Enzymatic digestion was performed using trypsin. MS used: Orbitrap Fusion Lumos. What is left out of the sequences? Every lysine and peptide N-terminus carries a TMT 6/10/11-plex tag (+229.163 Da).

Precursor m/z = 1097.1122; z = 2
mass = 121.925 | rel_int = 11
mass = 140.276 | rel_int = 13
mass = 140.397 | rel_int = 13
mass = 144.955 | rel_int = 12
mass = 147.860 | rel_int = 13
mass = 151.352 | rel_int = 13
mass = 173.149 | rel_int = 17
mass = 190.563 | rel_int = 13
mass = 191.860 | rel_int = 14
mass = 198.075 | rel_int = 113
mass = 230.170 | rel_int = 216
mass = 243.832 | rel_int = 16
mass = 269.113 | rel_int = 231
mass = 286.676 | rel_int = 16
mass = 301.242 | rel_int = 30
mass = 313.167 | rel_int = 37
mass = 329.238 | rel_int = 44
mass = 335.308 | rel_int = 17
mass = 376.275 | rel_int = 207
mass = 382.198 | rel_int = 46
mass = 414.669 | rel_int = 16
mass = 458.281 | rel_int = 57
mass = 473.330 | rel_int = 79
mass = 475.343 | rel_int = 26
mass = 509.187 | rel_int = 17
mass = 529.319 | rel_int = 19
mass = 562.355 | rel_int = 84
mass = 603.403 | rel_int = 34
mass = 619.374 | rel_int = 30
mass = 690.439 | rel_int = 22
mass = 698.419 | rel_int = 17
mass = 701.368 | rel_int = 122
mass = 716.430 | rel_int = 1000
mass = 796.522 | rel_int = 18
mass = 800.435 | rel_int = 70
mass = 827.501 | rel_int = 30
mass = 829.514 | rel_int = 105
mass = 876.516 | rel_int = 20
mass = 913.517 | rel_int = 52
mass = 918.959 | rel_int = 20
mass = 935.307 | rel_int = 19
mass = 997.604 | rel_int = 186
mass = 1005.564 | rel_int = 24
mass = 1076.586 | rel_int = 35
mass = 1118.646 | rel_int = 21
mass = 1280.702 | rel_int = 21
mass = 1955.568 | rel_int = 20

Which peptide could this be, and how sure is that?
VEAGDVIYIEANSGAVK (secure)

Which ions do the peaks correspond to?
[(376.275, "y1"), (475.343, "y2"), (603.403, "y4"), (690.439, "y5"), (1280.702, "y10"), (329.238, "b1"), (458.281, "b2"), (529.319, "b3"), (701.368, "b5"), (800.435, "b6"), (913.517, "b7"), (1076.586, "b8"), (301.242, "a1"), (230.170, "whole tag")]

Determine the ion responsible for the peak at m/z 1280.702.
Assignment for m/z 1280.702: y10, i.e. the last 10 residues (YIEANSGAVK), charge 1+.

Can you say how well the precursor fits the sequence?
+0.2 ppm, based on a calculated m/z of 1097.1120.

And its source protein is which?
Multifunctional fusion protein (A0A8C0N3T6), residues 310 to 326 (not unique: other genes encoding it, 1).

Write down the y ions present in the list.
y1, y2, y4, y5 and y10.